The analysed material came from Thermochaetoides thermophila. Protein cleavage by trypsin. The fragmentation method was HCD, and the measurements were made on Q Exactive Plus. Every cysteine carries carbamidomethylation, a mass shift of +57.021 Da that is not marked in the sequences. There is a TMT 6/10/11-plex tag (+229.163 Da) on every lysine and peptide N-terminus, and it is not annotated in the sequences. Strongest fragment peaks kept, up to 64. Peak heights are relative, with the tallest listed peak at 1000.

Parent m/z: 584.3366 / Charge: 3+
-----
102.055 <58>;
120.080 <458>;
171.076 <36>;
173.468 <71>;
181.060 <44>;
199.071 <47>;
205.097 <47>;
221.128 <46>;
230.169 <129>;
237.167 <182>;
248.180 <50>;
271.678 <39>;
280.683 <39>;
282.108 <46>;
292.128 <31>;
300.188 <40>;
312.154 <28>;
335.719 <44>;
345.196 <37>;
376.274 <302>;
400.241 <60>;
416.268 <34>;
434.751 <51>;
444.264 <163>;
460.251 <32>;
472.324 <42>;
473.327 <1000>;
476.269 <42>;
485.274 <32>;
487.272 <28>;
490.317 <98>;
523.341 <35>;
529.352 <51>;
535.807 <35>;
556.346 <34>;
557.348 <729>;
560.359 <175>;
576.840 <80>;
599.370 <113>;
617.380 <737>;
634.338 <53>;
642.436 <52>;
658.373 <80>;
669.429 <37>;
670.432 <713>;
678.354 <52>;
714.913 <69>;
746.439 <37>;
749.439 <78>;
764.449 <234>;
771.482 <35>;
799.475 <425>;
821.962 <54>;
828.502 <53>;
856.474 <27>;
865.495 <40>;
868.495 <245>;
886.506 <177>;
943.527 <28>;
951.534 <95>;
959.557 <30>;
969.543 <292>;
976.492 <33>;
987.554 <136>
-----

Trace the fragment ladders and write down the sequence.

The precursor at m/z 584.3366 with charge 3+ has a neutral mass of 1749.988 Da.

y series | from C-terminus | start H2O + H+ (19.018):
y1 376.274: +357.256 = K(+229.16)
y2 473.327: +97.053 = P
y3 560.359: +87.032 = S
y4 617.380: +57.021 = G
y5 764.449: +147.069 = F
y6 865.495: +101.046 = T
Gap between the last y ion and the whole peptide (MH+): 885.50 = a stretch of undetermined residues

The b-ion series, read from the N-terminus, with a start of 1.007 (one proton):
b1 345.196: +344.189 = possibly D, after taking off the terminal +229.16
b2 444.264: +99.068 = V
b3 557.348: +113.084 = L/I
b4 670.432: +113.084 = L/I
b5 799.475: +129.043 = E
b6 886.506: +87.031 = S
b7 987.554: +101.048 = T

That gives <gap 344.189>VLLESTFGSPK; these steps do not settle the rest. L is written for L/I.

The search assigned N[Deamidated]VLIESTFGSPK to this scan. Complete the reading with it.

Gap 344.189 -> [TMT6plex]-N[Deamidated] (344.190)
The whole peptide comes to 1749.992 Da, against 1749.988 measured.

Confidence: 0.99
Annotation: 102.06 immonium E | 120.08 immonium F | 205.10 int. FG | 230.17 tag ion | 237.17 y_2^2 | 271.68 y_3-H2O^2 | 280.68 y_3^2 | 292.13 int. FGS | 300.19 y_4-H2O^2 | 345.20 b_1 | 376.27 y_1 | 416.27 a_2 | 444.26 b_2 | 473.33 y_2 | 529.35 a_3 | 557.35 b_3 | 560.36 y_3 | 599.37 y_4-H2O | 617.38 y_4 | 642.44 a_4 | 670.43 b_4 | 746.44 y_5-H2O | 764.45 y_5 | 771.48 a_5 | 799.48 b_5 | 865.50 y_6 | 868.50 b_6-H2O | 886.51 b_6 | 959.56 a_7 | 969.54 b_7-H2O | 987.55 b_7